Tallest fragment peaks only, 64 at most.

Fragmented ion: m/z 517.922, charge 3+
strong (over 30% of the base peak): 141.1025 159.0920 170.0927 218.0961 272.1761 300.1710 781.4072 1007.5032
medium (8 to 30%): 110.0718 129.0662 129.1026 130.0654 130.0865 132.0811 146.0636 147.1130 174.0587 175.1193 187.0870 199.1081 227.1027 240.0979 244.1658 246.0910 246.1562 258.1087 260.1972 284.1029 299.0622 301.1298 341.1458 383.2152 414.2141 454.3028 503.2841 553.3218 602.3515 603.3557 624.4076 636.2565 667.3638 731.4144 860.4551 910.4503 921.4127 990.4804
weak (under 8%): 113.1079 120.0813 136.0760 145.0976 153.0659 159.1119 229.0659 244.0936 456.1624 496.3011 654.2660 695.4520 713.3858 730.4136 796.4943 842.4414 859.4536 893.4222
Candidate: LWNMPENNGLHAR
Match probability: 99%
Mods: none
Formula: C67H102N22O19S
Backbone bonds with an ion: 11 of 12
Protein: Lariat debranching enzyme (DBR1, Q9UK59)
Position in protein: 302-314
Species: Homo sapiens
Peaks accounted for: 110.0718 = immonium H; 159.0920 = immonium W; 175.1193 = y1; 246.1562 = y2; 272.1761 = a2; 300.1710 = b2; 341.1458 = internal PEN; 383.2152 = y3; 414.2141 = b3; 496.3011 = y4; 553.3218 = y5; 667.3638 = y6; 781.4072 = y7; 893.4222 = y8-NH3; 910.4503 = y8; 990.4804 = y9-NH3; 1007.5032 = y9

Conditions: The sample material stems from Homo sapiens. Sample details: strain: HEK293T; material: cells; method: Q Exactive, data-dependent MS/MS. Protease used: trypsin. Ion dissociation was performed by HCD.